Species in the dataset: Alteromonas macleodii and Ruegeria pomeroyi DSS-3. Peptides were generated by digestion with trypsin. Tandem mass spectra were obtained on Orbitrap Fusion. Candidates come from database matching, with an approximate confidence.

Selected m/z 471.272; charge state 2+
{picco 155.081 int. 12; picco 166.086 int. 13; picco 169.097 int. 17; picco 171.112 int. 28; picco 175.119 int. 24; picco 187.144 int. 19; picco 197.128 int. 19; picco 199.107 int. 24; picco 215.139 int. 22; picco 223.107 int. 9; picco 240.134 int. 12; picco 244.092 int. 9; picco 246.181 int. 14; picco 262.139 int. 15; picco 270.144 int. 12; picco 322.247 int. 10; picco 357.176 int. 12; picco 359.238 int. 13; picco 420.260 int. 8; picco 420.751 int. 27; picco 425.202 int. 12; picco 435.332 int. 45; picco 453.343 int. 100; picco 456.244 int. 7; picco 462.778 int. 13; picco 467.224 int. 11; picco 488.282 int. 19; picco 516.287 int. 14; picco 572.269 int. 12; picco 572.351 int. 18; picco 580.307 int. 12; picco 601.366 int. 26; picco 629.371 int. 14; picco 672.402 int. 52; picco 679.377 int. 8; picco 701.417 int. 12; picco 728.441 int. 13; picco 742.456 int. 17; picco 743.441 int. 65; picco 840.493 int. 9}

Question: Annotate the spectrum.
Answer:
ion	m/z
y(7)	743.441
y(6)	672.402
a(2)	171.112
y(8)++	420.751
y(5)	601.366
y(1)	175.119
b(2)	199.107
y(4)	488.282
y(3)	359.238
int. PAA	240.134
b(3)	270.144
y(8)	840.493

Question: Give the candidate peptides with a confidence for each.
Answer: TPAALEAIR - very high